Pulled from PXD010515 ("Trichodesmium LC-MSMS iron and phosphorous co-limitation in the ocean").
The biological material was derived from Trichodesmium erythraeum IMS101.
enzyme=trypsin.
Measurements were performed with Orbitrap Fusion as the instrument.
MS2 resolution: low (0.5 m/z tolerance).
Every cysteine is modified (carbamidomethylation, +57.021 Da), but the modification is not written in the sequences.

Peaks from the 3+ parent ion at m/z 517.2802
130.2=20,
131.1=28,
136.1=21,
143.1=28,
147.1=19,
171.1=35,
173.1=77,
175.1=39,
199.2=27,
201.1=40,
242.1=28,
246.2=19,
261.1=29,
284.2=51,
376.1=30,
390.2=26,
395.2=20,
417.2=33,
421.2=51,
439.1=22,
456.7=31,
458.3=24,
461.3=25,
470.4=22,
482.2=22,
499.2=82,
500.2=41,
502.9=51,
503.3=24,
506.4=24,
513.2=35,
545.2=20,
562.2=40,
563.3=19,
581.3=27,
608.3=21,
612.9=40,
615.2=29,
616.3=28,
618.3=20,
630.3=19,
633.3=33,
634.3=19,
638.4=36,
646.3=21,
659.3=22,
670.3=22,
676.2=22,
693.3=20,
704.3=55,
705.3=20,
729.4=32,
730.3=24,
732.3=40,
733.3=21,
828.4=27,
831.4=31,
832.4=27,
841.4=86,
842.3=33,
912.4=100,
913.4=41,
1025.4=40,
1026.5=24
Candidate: LQGLLIAHQCSGPR [0.99]
Chemical formula: C66H112N22O19S | Theoretical neutral mass: 1548.8195 Da | Bonds covered: 6 of 13 | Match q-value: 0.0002 | Precursor neutral mass: 1548.819 Da | Order taken from the database: L1-Q2, G3-L5, Q9-P13
Peak labels:
ion	m/z
y1+	175.1
b2+	242.1
b4-NH3+	395.2
y7++	421.2
y8++	456.7
y9++	513.2
b6+	638.4
y6+	704.3
y6+ isotope	705.3
y7+	841.4
y7+ isotope	842.3
y8+	912.4
y8+ isotope	913.4
y9+	1025.4
y9+ isotope	1026.5